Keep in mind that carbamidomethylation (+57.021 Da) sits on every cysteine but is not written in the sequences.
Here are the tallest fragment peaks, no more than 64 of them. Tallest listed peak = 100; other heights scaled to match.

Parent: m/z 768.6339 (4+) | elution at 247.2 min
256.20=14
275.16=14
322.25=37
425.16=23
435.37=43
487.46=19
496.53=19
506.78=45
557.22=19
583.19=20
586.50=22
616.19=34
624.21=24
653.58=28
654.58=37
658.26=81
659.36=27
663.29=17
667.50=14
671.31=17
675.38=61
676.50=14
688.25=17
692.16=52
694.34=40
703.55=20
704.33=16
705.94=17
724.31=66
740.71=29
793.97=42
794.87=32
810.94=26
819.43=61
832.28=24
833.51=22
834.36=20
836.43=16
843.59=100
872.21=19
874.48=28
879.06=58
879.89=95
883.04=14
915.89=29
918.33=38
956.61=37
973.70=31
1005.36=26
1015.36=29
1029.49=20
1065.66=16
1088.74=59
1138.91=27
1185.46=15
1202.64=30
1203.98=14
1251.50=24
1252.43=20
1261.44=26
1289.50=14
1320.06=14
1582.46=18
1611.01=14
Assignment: LDNYDAPDIANIAISNELFEEAFAIFR, 0.90
Calculated mass: 3070.4924 Da; Error: +4.6 ppm; Matched intensity: 33%; Backbone bonds with an ion: 11 of 26; Residues the ladder does not order: L1-A6, P7-A10, I14-S15, N16-E17, L18-E21, F23-A24, F26-R27
Fragment annotation: 322.25 y2; 435.37 y3; 653.58 y5; 675.38 b6-NH3; 676.50 b6-NH3 isotope; 692.16 b6; 724.31 y6; 793.97 b15++; 836.43 y7-NH3; 843.59 y14++; 879.06 y15++; 915.89 b17++; 1088.74 b10; 1202.64 b11

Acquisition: Organism of origin: Homo sapiens. Recorded for this sample: strain: HK-2 (kidney); material: cell membrane protein extract; treatment: pre-clearing control (naked protein G beads); extract: protein G bead eluate (5% SDS). The protease used was trypsin. Precursors were fragmented using CID; instrument: LTQ. Fragment tolerance: 0.5 m/z.